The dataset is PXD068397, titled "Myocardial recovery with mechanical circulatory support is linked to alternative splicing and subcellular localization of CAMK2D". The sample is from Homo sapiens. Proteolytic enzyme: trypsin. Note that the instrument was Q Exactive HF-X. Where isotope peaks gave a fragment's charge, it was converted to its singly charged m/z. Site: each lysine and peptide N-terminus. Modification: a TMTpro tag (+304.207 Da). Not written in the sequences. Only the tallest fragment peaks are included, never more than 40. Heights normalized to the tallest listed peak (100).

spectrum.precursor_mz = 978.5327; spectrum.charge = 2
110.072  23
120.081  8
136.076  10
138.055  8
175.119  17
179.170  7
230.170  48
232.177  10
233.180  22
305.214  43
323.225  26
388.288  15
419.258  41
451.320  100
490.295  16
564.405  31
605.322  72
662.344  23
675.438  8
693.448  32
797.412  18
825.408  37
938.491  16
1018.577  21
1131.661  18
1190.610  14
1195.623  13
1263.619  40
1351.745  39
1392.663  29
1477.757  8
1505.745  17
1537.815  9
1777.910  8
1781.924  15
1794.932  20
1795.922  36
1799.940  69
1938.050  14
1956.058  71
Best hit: NADGYID(-h2o)LDELK (about even, 50%) or NADGYIDLD(-h2o)ELK (about even, 40%)
These differ only in where the modification sits.
Observed mass: 1955.051 Da
Ion assignments for the first candidate: 451.32: y1, 564.41: y2, 693.45: y3, 1018.58: y6, 1131.66: y7, 1351.75: y9, 1537.82: y11, 419.26: b1, 490.30: b2, 605.32: b3, 662.34: b4, 825.41: b5, 938.49: b6, 1263.62: b9, 1392.66: b10, 1505.75: b11, 675.44: y3-H2O, 797.41: a5, 1477.76: a11, 1956.06: p, 136.08: Imm-Y, 305.21: cleaved tag